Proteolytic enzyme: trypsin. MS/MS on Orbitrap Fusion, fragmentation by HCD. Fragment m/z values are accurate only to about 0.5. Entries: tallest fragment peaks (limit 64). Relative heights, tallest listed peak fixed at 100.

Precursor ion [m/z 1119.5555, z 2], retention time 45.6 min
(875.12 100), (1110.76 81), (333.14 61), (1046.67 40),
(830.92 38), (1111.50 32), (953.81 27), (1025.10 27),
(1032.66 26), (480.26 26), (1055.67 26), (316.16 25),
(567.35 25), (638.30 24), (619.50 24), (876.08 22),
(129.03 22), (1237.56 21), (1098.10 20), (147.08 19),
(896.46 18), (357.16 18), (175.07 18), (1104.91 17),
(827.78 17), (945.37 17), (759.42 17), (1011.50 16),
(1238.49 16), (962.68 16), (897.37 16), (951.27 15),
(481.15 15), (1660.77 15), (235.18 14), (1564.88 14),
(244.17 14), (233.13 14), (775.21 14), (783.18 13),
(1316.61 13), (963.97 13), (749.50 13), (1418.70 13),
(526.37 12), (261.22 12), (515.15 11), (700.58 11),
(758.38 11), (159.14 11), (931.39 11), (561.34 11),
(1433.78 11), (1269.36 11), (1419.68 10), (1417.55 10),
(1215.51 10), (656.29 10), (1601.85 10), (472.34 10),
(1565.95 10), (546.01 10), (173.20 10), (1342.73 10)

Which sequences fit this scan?
- SSSLDALGPTRKEEEASFWK	99%

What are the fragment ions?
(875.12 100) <y15^2>, (1110.76 81) <p-H2O^2>, (333.14 61) <y2>, (1046.67 40) <b19^2>,
(830.92 38) <y14-H2O^2>, (1111.50 32) <p-NH3^2>, (953.81 27) <?>, (1025.10 27) <?>,
(1032.66 26) <y18^2>, (480.26 26) <y3>, (1055.67 26) <?>, (316.16 25) <y2-NH3>,
(567.35 25) <y4>, (638.30 24) <y5>, (619.50 24) <?>, (876.08 22) <?>,
(129.03 22) <y1-H2O>, (1237.56 21) <?>, (1098.10 20) <?>, (147.08 19) <y1 or a2>,
(896.46 18) <y7>, (357.16 18) <b4-H2O>, (175.07 18) <b2>, (1104.91 17) <?>,
(827.78 17) <?>, (945.37 17) <?>, (759.42 17) <?>, (1011.50 16) <?>,
(1238.49 16) <?>, (962.68 16) <?>, (897.37 16) <?>, (951.27 15) <?>,
(481.15 15) <?>, (1660.77 15) <y14-NH3>, (235.18 14) <?>, (1564.88 14) <y13>,
(244.17 14) <b3-H2O>, (233.13 14) <?>, (775.21 14) <?>, (783.18 13) <?>,
(1316.61 13) <?>, (963.97 13) <?>, (749.50 13) <?>, (1418.70 13) <?>,
(526.37 12) <?>, (261.22 12) <?>, (515.15 11) <?>, (700.58 11) <?>,
(758.38 11) <?>, (159.14 11) <imm(W)>, (931.39 11) <?>, (561.34 11) <b6>,
(1433.78 11) <?>, (1269.36 11) <?>, (1419.68 10) <?>, (1417.55 10) <?>,
(1215.51 10) <?>, (656.29 10) <b7-H2O>, (1601.85 10) <?>, (472.34 10) <b5-H2O>,
(1565.95 10) <y13 isotope>, (546.01 10) <?>, (173.20 10) <?>, (1342.73 10) <b13>

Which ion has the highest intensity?
The identity of the m/z 875.12 peak is y15^2: the last 15 residues (ALGPTRKEEEASFWK), charge 2+.

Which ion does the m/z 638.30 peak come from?
m/z 638.30 corresponds to y5, i.e. the last 5 residues (ASFWK), charge 1+.

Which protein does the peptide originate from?
Uncharacterized protein C1orf198 (C1orf198, Q9H425), residues 173 to 192.